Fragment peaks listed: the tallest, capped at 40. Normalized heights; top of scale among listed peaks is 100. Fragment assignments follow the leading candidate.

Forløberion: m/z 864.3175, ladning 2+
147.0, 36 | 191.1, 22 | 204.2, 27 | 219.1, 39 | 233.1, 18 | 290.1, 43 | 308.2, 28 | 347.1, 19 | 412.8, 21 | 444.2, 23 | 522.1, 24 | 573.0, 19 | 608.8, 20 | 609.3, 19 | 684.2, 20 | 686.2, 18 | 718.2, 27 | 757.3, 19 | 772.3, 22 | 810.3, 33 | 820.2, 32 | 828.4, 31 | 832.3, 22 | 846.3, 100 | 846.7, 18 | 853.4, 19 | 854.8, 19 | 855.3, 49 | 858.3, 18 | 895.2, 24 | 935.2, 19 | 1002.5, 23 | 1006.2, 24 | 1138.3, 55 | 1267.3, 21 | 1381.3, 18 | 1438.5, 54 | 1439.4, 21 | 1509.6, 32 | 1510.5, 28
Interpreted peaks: 147.0 = y1+; 204.2 = y2+; 1138.3 = y9+; 1438.5 = y12+; 1509.6 = y13+; 219.1 = b2+; 290.1 = b3+; 347.1 = b4+; 444.2 = b5-NH3+; 686.2 = b7-H2O+; 191.1 = a2+; 855.3 = precursor-H2O++; 1439.4 = y12+ isotope; 1510.5 = y13+ isotope
Assignment: M[Oxidation]AAGNENEDDC[Carbamidomethyl]WN[Deamidated]GK
Est. probability: 90%
Modifications: oxidation on M1, carbamidomethylation on C11 and deamidation on N13; Monoisotopic mass: 1726.6199 Da; Explained intensity: 42%; Species: Mus musculus; Neutral mass: 1726.620 Da; Residues whose order the peaks leave open: M1-A2, N5-E6, N7-N13

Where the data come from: The sample analysed here came from Mus musculus. Proteins were cut into peptides with trypsin. MS/MS on Orbitrap Fusion Lumos, fragmentation by HCD. Fragment m/z values are accurate only to about 0.5.